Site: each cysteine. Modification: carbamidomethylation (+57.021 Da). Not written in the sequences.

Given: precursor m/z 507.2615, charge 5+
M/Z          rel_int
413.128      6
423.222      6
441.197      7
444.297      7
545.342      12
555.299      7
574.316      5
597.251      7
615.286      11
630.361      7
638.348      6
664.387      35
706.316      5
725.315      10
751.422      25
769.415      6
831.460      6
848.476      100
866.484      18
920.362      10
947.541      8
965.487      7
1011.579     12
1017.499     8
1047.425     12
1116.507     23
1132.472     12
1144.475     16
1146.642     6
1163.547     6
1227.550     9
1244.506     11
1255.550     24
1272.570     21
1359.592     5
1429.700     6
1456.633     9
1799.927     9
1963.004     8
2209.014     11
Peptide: KPVDEYKDCHLAQ(-17.03)VPSHTVVAR
Confidence: very weak, 35%
Measured neutral mass: 2531.271 Da
Marked peaks: 413.128 -> int(DCH), 423.222 -> b4-NH3, 441.197 -> int(PVDE), 444.297 -> y4, 545.342 -> y5, 574.316 -> y11²⁺, 664.387 -> y6-H2O, 751.422 -> y7-H2O, 848.476 -> y8-H2O, 866.484 -> y8, 947.541 -> y9-H2O, 1255.550 -> b10-NH3, 1272.570 -> b10

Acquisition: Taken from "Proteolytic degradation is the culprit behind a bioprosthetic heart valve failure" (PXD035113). This sample is of Homo sapiens origin. Proteolytic enzyme: trypsin. Tandem mass spectra were obtained on maXis.